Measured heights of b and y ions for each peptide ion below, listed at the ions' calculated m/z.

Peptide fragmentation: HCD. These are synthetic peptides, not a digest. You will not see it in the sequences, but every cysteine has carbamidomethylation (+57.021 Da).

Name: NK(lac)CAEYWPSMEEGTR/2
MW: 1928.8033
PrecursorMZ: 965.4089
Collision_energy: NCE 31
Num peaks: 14
175.119 18 y1
276.167 3 y2
315.166 60 b2
333.188 11 y3
462.231 10 y4
475.197 1 b3
591.273 5 y5
722.314 2 y6
809.346 1 y7
906.399 100 y8
1092.478 36 y9
1255.541 23 y10
1384.584 11 y11
1455.621 12 y12

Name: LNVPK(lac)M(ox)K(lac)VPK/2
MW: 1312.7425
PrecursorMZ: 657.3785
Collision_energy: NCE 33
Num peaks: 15
147.113 6 y1
228.134 100 b2
244.166 28 y2
327.203 7 b3
343.234 2 y3
494.281 39 y7(2+)
543.350 3 y4
543.815 7 y8(2+)
690.385 5 y5
890.502 6 y6
971.523 1 b7
987.554 54 y7
1070.591 1 b8
1086.623 7 y8
1200.666 1 y9

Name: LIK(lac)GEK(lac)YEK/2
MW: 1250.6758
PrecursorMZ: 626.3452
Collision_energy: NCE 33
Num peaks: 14
147.113 8 y1
227.175 13 b2
276.155 5 y2
427.292 8 b3
439.219 11 y3
513.261 26 y7(2+)
569.803 8 y8(2+)
613.356 1 b5
639.335 14 y4
768.377 6 y5
813.472 1 b6
825.399 80 y6
1025.515 100 y7
1138.599 9 y8

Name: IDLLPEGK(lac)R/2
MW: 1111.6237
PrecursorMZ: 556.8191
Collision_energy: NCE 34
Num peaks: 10
175.119 15 y1
229.118 24 b2
329.680 11 y5(2+)
342.202 31 b3
432.257 8 y3
561.299 3 y4
658.352 100 y5
771.436 11 y6
884.520 6 y7
999.547 7 y8

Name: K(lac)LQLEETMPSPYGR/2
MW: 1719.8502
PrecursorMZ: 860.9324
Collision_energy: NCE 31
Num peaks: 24
175.119 46 y1
232.140 10 y2
314.207 44 b2
395.204 3 y3
404.195 1 y7(2+)
442.266 54 b3
492.257 26 y4
555.350 8 b4
579.289 11 y5
615.308 3 b10(2+)
676.341 100 y6
684.393 2 b5
704.332 5 y12(2+)
745.366 1 b12(2+)
807.382 27 y7
813.435 2 b6
908.429 33 y8
914.483 1 b7
1037.472 33 y9
1045.523 1 b8
1166.515 45 y10
1279.599 42 y11
1407.657 25 y12
1520.741 3 y13

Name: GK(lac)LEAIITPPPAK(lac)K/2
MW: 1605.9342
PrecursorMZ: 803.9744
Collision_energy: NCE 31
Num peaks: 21
147.113 46 y1
258.145 76 b2
347.229 9 y2
371.229 29 b3
399.242 34 b7(2+)
418.266 6 y3
500.271 43 b4
515.319 5 y4
554.342 2 y10(2+)
571.309 40 b5
612.372 17 y5
684.393 25 b6
709.424 100 y6
797.477 6 b7
810.472 23 y7
898.524 1 b8
923.556 27 y8
1036.640 9 y9
1107.677 15 y10
1236.720 14 y11
1349.804 5 y12

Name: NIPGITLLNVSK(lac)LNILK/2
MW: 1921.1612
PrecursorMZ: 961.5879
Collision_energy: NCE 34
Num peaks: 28
147.113 16 y1
228.134 35 b2
260.197 27 y2
325.187 9 b3
373.281 8 y3
382.208 7 b4
487.324 33 y4
495.293 4 b5
596.340 13 b6
600.408 21 y5
709.424 23 b7
718.430 5 b13(2+)
800.524 19 y6
822.508 5 b8
848.024 37 y15(2+)
887.556 81 y7
936.551 3 b9
986.624 40 y8
1035.620 2 b10
1100.667 100 y9
1213.751 90 y10
1322.768 13 b12
1326.836 43 y11
1427.883 61 y12
1435.852 10 b13
1540.967 7 y13
1597.989 9 y14
1695.042 39 y15

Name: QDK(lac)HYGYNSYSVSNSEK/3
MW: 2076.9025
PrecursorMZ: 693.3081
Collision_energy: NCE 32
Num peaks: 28
147.113 44 y1
244.093 17 b2
363.187 17 y3
401.180 7 b6(2+)
457.217 4 y8(2+)
477.230 14 y4
539.733 3 b8(2+)
564.262 51 y5
581.268 6 b4
583.249 8 b9(2+)
639.286 2 y11(2+)
663.331 16 y6
744.331 9 b5
749.328 7 y13(2+)
750.363 100 y7
757.831 1 b12(2+)
801.347 5 b13(2+)
801.353 5 b6
913.426 28 y8
964.416 2 b7
975.429 6 y16(2+)
1000.458 14 y9
1078.459 6 b8
1114.501 9 y10
1165.491 4 b9
1328.554 1 b10
1334.586 2 y12
1497.649 7 y13

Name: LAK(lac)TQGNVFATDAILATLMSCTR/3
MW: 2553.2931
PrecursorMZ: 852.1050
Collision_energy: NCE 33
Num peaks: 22
175.119 30 y1
185.128 10 b2
276.167 16 y2
385.245 58 b3
393.211 11 b7(2+)
442.745 39 b8(2+)
486.292 20 b4
516.280 24 b9(2+)
551.798 45 b10(2+)
602.322 13 b11(2+)
614.351 12 b5
659.836 24 b12(2+)
695.354 45 b13(2+)
751.896 20 b14(2+)
785.415 37 b7
884.484 100 b8
1031.552 38 b9
1035.011 26 y19(2+)
1102.589 19 b10
1318.664 10 b12
1389.701 43 b13
1502.785 9 b14

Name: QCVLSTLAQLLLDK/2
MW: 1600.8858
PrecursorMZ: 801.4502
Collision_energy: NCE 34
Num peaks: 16
147.113 27 y1
262.140 54 y2
289.096 83 b2
375.224 47 y3
388.165 47 b3
488.308 49 y4
601.392 33 y5
729.451 14 y6
800.488 51 y7
802.413 74 b7
873.450 8 b8
913.572 24 y8
1014.619 37 y9
1101.651 100 y10
1214.735 60 y11
1313.804 23 y12

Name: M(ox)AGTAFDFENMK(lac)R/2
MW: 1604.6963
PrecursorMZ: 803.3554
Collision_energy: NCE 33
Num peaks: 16
175.119 37 y1
219.080 49 b2
276.101 10 b3
375.235 10 y2
377.149 10 b4
448.186 6 b5
506.276 7 y3
620.318 27 y4
749.361 25 y5
896.429 74 y6
1011.456 83 y7
1158.525 100 y8
1229.562 59 y9
1330.610 26 y10
1387.631 46 y11
1458.668 10 y12

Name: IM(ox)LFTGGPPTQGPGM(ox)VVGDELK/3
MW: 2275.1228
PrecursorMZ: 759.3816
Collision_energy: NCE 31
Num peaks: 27
147.113 10 y1
260.197 5 y2
261.127 21 b2
374.211 10 b3
389.239 2 y3
453.734 1 y8(2+)
504.266 1 y4
530.771 4 y10(2+)
559.282 2 y11(2+)
561.288 13 y5
623.311 2 y12(2+)
660.356 11 y6
679.348 1 b6
722.361 1 y14(2+)
736.370 8 b7
759.425 100 y7
770.887 5 y15(2+)
827.909 1 y17(2+)
906.460 1 y8
963.482 6 y9
1031.523 1 b10
1060.534 6 y10
1117.556 6 y11
1159.582 1 b11
1216.603 1 b12
1346.662 1 y13
1443.715 1 y14